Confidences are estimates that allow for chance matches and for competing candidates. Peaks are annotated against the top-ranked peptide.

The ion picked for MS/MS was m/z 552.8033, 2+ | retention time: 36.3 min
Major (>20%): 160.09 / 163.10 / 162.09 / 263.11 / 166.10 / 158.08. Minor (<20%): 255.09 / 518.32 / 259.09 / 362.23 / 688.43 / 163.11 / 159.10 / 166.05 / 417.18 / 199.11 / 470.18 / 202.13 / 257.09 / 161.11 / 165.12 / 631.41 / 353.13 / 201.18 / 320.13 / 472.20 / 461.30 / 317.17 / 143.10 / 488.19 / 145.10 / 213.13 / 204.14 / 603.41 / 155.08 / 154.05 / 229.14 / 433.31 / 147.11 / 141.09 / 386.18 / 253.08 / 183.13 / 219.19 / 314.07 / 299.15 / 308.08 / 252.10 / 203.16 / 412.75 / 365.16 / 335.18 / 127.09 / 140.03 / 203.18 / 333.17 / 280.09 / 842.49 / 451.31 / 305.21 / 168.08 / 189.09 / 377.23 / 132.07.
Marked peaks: 263.11: y2+, 518.32: b3+, 362.23: b1+, 688.43: b5+, 166.05: y1+, 417.18: y4+, 199.11: y2-CH4SO+, 631.41: b4+, 320.13: y3+, 461.30: b2+, 603.41: a4+, 433.31: a2+, 842.49: b7+, 305.21: intact tag
Candidate peptides:
  [iTRAQ8plex]-GVGLGPGPM[Oxidation] (95%)
Modified residues: an iTRAQ 8-plex tag on the N-terminus and oxidation on M9 | Elemental formula: C41[13C]7H81N12[15N]O14S | Calculated mass: 1103.5952 Da | Precursor error: -2.8 ppm | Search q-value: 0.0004 | Residues the ladder does not order: none

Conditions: Sample species: Homo sapiens. Experimental condition: material: uterosacral ligament connective tissue. Proteins were cut into peptides with trypsin. Mass spectrometer: Q Exactive.